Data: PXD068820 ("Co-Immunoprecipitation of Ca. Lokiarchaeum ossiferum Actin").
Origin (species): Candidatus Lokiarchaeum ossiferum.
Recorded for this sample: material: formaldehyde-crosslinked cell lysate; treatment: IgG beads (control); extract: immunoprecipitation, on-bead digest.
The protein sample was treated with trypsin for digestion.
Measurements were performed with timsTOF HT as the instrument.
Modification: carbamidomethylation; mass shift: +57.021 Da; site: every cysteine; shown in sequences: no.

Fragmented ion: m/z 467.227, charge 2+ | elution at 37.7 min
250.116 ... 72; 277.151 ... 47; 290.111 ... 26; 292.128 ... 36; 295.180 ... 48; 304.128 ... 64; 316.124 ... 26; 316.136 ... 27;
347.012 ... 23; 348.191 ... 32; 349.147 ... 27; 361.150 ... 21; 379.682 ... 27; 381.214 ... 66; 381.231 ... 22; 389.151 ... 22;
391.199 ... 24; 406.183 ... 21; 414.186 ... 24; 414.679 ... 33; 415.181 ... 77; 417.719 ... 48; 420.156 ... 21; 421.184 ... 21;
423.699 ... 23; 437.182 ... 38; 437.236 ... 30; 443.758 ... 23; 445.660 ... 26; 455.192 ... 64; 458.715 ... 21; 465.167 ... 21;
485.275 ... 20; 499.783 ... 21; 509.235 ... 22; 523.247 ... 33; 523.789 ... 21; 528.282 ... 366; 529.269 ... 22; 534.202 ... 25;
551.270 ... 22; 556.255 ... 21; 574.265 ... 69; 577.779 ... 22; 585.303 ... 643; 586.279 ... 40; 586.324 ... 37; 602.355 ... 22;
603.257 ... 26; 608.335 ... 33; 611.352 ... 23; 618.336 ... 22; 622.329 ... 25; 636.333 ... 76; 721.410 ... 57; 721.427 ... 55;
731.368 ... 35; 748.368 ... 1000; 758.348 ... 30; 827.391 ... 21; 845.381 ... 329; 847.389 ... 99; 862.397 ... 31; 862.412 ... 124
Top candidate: ANYGFSFK
Chance of being right: 99%
Also possible: n/a
Modified residues: none; Chemical formula: C45H60N10O12; Calculated monoisotopic mass: 932.4392 Da; Matched intensity: 61%; Bonds covered: 5 of 7; From protein: Glutamyl-tRNA(Gln) amidotransferase subunit E (gatE, A0ABY6HRA0); Organism: Candidatus Lokiarchaeum
Fragment matches: y6 at 748.368; y5 at 585.303; y4 at 528.282; y7-17 at 845.381; y7 at 862.412; y3 at 381.214; int. YGFS at 455.192; y2-17 at 277.151; int. GFS at 292.128; b3 at 349.147; parent-17^2+ at 458.715